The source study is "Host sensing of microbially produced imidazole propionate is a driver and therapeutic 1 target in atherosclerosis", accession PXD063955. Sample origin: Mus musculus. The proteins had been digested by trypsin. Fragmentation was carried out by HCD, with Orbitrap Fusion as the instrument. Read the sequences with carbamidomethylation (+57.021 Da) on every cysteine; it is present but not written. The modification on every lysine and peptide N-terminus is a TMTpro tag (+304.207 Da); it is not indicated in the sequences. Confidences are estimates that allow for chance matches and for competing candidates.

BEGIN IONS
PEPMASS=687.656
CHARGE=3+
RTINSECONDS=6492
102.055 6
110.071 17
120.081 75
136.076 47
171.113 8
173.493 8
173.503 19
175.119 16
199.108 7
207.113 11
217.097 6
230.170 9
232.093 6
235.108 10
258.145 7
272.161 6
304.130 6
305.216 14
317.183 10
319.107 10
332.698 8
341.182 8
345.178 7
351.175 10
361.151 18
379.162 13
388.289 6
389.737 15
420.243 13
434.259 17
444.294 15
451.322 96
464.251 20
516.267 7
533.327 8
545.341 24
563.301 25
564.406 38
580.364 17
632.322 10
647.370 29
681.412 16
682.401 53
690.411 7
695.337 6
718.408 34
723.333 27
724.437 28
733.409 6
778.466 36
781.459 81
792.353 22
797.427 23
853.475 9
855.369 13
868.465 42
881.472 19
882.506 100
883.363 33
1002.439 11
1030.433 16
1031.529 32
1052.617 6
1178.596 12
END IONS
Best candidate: EECCFYADHTGLVR 0.75; EECCFYADHTGIVR 0.20
Peak assignments (first sequence):
175.12: y1+
444.29: y4+
545.34: y5+
682.40: y6+
797.43: y7+
868.47: y8+
1031.53: y9+
516.27: y9++
1178.60: y10+
434.26: b1+
563.30: b2+
723.33: b3+
883.36: b4+
1030.43: b5+
332.70: y6-H2O++
695.34: a3+
855.37: a4+
1002.44: a5+
272.16: internal-TGL
102.06: immonium E
110.07: immonium H
120.08: immonium F
136.08: immonium Y
305.22: tag ion